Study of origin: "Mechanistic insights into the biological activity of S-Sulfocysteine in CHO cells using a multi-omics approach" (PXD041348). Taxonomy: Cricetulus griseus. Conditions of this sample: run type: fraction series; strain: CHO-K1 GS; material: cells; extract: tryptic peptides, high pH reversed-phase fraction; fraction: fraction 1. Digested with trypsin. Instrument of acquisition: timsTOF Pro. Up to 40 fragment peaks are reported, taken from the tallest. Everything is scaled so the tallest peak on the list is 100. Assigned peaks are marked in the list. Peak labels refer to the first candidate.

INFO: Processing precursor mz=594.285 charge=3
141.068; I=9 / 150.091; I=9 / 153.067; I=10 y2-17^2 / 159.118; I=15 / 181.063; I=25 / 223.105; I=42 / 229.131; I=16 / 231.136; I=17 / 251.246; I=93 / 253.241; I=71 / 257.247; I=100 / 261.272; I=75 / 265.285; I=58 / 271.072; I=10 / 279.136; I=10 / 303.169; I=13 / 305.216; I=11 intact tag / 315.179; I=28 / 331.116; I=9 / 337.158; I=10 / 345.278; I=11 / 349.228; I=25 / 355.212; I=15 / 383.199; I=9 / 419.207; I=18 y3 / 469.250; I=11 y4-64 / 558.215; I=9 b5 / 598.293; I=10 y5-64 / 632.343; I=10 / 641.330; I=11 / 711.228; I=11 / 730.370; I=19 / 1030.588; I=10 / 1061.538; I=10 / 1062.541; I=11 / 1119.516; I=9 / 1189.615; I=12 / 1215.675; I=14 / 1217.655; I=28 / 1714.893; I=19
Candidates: {"[+42.0106]-SQDQGEK[+304.2071]ENPM[+15.9949]R": "60%"}
Neutral mass: 1779.833 Da